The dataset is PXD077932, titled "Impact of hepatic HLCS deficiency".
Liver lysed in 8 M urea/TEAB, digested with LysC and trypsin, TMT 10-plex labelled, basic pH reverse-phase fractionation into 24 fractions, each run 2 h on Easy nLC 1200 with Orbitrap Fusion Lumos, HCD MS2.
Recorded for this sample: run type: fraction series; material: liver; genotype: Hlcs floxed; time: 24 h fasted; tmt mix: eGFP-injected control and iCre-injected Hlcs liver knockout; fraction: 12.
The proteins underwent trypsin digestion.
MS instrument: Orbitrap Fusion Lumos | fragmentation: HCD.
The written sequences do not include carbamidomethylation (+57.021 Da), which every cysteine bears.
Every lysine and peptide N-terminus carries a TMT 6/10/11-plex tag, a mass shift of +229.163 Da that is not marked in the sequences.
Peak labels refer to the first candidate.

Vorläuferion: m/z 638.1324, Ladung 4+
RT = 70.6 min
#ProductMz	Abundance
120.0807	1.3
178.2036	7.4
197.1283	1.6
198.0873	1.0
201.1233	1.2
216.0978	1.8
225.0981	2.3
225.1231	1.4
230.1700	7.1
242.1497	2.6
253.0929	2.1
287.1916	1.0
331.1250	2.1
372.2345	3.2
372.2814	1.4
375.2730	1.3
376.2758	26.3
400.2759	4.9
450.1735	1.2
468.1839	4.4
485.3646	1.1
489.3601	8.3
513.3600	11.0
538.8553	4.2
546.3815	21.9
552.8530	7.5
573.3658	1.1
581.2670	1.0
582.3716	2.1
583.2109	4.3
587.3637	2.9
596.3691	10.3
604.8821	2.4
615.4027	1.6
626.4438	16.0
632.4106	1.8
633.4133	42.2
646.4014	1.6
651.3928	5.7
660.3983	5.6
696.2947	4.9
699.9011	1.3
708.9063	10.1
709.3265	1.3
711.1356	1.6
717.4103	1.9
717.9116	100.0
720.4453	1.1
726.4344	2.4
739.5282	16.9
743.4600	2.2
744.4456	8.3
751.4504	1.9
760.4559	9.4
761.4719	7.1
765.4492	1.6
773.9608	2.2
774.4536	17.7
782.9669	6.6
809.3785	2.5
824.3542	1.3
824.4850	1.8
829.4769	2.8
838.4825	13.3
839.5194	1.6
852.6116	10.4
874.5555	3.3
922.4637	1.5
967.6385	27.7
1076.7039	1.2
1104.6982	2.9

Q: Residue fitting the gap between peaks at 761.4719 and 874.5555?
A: Observed difference: 113.0836. Matching residue: leucine or isoleucine (L/I). Residue mass: 113.0841.

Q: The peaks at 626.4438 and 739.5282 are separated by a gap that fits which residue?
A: The peaks are 113.0844 apart, matching leucine or isoleucine (L/I) with residue mass 113.0841.

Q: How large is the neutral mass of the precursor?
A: It comes to 2548.500 Da, via (m/z − 1.00728) × 4.

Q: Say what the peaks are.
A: y1 376.2758; y2 489.3601; y3 546.3815; y4 633.4133; y5 761.4719; y6 874.5555; b1 287.1916; b2 400.2759; b3 513.3600; b4 626.4438; b5 739.5282; b6 852.6116; b7 967.6385; b8 1104.6982; b8++ 552.8530; b9++ 596.3691; b10++ 660.3983; b11++ 717.9116; b12++ 774.4536; b13++ 838.4825; y4-H2O 615.4027; y5-H2O 743.4600; y5-NH3 744.4456; y5-H2O++ 372.2345; b9-H2O++ 587.3637; b10-H2O++ 651.3928; b11-H2O++ 708.9063; b12-H2O++ 765.4492; b13-H2O++ 829.4769; a2 372.2814; a3 485.3646; a8 1076.7039; int. SQ-H2O 198.0873; int. SQ 216.0978; int. HS 225.0981; int. IQ 242.1497; int. DH 253.0929; int. SQD 331.1250; int. DHSQ 468.1839; cleaved tag 230.1700

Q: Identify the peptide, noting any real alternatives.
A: GLILLIDHSQDIQLQSGLK [near certain, 99%]

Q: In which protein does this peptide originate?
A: Microsomal triglyceride transfer protein large subunit (Mttp, O08601), residues 729 to 747.

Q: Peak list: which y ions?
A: y1, y2, y3, y4, y5 and y6.

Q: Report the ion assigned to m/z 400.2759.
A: The peak at m/z 400.2759 belongs to b2, i.e. the first 2 residues (GL), charge 1+.